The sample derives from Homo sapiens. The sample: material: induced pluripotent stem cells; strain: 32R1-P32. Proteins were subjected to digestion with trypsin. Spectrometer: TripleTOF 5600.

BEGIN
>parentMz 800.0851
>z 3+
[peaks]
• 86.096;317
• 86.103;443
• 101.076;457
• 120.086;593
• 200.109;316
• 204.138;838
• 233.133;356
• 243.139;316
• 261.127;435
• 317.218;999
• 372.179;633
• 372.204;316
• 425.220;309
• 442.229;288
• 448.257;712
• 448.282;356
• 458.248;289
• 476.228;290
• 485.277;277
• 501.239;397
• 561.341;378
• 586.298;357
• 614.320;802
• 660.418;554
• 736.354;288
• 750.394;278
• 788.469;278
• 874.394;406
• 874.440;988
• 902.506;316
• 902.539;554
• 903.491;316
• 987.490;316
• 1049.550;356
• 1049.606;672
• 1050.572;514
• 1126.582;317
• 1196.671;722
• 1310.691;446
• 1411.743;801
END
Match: TAQAIEPYITNFFNQVLMLGK
Confidence: 0.99
Modifications: none; Calculated mass: 2397.2403 Da; Intensity explained: 49%; From protein: Sister chromatid cohesion protein PDS5 homolog B (PDS5B, Q9NTI5); Taxon: Homo sapiens; Observed mass: 2397.233 Da; Residues whose order the peaks leave open: T1-Q3, A4-I5, P7-Y8, G20-K21
Assigned peaks: y2 (204.138); y3 (317.218); y4 (448.257); y5 (561.341); y6 (660.418); y7 (788.469); y8 (902.506); y10 (1196.671); y11 (1310.691); y12 (1411.743); y18²⁺ (1049.550); b5 (485.277); b6 (614.320); b8 (874.440); int QAIE (442.229); L/I immonium (86.096)